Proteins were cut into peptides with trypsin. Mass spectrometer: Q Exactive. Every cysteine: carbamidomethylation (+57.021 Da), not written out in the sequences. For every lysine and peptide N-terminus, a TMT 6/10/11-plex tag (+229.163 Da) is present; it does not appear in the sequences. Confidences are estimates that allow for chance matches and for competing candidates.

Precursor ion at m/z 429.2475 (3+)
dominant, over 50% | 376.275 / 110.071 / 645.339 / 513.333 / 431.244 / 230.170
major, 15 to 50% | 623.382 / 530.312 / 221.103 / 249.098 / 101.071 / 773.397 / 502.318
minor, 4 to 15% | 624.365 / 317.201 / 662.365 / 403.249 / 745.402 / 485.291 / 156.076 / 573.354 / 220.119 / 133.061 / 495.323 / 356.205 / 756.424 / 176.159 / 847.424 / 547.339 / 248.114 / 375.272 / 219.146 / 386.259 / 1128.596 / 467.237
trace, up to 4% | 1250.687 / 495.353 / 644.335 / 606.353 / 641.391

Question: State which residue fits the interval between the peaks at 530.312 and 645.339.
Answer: The gap is 115.027, which matches aspartate (D), residue mass 115.027.

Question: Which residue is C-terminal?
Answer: Lysine (K).

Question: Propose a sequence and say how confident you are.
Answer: SNVDQHK (99%)

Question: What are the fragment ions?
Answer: 101.071 Imm-Q, 110.071 Imm-H, 230.170 cleaved tag, 317.201 b(1), 376.275 y(1), 403.249 a(2), 431.244 b(2), 495.323 y(2)-H2O, 502.318 a(3), 513.333 y(2), 530.312 b(3), 623.382 y(3)-H2O, 624.365 y(3)-NH3, 641.391 y(3), 645.339 b(4), 745.402 a(5), 756.424 y(4), 773.397 b(5)

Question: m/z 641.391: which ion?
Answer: Peak at m/z 641.391, assigned y(3): the last 3 residues (QHK), charge 1+.